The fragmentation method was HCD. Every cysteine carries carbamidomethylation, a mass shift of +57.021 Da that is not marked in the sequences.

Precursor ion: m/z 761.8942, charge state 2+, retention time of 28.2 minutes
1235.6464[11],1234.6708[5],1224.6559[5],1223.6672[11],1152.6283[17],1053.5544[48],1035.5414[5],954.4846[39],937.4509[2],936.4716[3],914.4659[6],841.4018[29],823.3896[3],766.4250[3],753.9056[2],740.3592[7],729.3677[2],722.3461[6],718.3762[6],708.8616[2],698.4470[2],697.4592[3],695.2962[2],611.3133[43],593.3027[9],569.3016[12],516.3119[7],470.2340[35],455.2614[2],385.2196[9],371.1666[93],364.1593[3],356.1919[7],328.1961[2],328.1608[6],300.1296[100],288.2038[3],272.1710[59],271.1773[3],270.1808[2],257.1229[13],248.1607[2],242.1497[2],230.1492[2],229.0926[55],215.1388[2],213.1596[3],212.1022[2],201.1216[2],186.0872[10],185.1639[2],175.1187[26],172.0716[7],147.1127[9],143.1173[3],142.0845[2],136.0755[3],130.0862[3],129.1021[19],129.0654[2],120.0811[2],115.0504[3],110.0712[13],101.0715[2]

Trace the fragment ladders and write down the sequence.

With m/z 761.8942 and charge 2+, the precursor has a neutral mass of 1521.774 Da.

y series, reading in from the C-terminus, initial value water plus a proton (19.018):
y1 147.1127: +128.0949 = K
y2 248.1607: +101.0480 = T
y3 385.2196: +137.0589 = H
y5 611.3133: +226.0937 = possibly E + P (order not shown)
y6 740.3592: +129.0459 = E
y7 841.4018: +101.0426 = T
y8 954.4846: +113.0828 = L/I
y9 1053.5544: +99.0698 = V
y10 1152.6283: +99.0739 = V
y11 1223.6672: +71.0389 = A
Spacing between the final y ion and MH+: 299.11 = a gap, not read here

The b ions, taken from the N-terminus, build up from a proton (1.007):
b? 115.0504: +114.0431 = maybe N, or G + G
b? 172.0716: +57.0212 = G
b? 229.0926: +57.0210 = G
b? 300.1296: +71.0370 = A
b? 371.1666: +71.0370 = A
b? 470.2340: +99.0674 = V
b? 569.3016: +99.0676 = V

The steps fix [gap 114.0431]GGAAVVLTE[gap 226.0937]HTK, where a mass stands for residues that they leave open. Read L as L or I.

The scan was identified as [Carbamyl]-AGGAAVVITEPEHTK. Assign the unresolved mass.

The gap of 114.0431 is [Carbamyl]-A, calculated 114.043.
The gap of 226.0937 is PE, calculated 226.095.
Peptide mass: 1521.779 Da (calculated).

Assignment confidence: very strong, 99%
Explained peaks: internal-GA-CO at 101.07 | imm(H) at 110.07 | b1 at 115.05 | internal-GA at 129.07 | y1-H2O at 129.10 | y1-NH3 at 130.09 | y1 at 147.11 | b2 at 172.07 | internal-VI-CO at 185.16 | internal-GGA at 186.09 | internal-VI at 213.16 | internal-IT at 215.14 | b3 at 229.09 | y2-H2O at 230.15 | internal-AAV at 242.15 | y2 at 248.16 | internal-GGAA at 257.12 | internal-AVV at 270.18 | b4 at 300.13 | internal-PEH at 364.16 | b5 at 371.17 | y3 at 385.22 | b6 at 470.23 | b7 at 569.30 | y5-H2O at 593.30 | y5 at 611.31 | y6-H2O at 722.35 | y6 at 740.36 | y7-H2O at 823.39 | y7 at 841.40 | y8-H2O at 936.47 | y8-NH3 at 937.45 | y8 at 954.48 | y9-H2O at 1035.54 | y9 at 1053.55 | y10 at 1152.63 | y11 at 1223.67